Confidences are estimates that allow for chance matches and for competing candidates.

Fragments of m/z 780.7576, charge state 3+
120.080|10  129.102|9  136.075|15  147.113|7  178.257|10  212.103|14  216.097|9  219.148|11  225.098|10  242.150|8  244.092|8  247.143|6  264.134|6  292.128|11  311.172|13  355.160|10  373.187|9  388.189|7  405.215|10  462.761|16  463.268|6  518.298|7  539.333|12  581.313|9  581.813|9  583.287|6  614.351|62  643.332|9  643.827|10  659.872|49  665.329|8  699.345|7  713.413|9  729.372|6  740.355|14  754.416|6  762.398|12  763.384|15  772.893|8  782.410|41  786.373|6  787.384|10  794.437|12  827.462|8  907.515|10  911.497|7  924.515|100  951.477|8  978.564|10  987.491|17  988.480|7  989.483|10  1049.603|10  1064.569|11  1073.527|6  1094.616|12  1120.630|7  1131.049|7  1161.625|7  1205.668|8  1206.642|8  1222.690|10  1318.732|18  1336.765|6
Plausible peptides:
1. QYLITQNGSIQGLPNVPQELK, very strong
Mods: none | Elemental formula: C104H170N28O33 | Calculated monoisotopic mass: 2339.2485 Da | Explained intensity: 53% | Measured neutral mass: 2339.251 Da
Peaks accounted for: 147.11 y1, 614.35 y5, 713.41 y6, 827.46 y7, 924.52 y8, 462.76 y8++, 1094.62 y10, 1222.69 y11, 292.13 b2, 405.22 b3, 518.30 b4, 129.10 y1-H2O, 1318.73 y12-NH3, 659.87 y12-NH3++, 388.19 b3-NH3, 987.49 b9-H2O, 988.48 b9-NH3, 264.13 a2, 212.10 internal PN, 242.15 internal IQ, 311.17 internal PNV, 355.16 internal PQE, 665.33 internal PNVPQE, 136.08 immonium Y

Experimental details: The sample: organism: Saccharomyces cerevisiae. Cleaved with trypsin. The peptide ions were fragmented by HCD.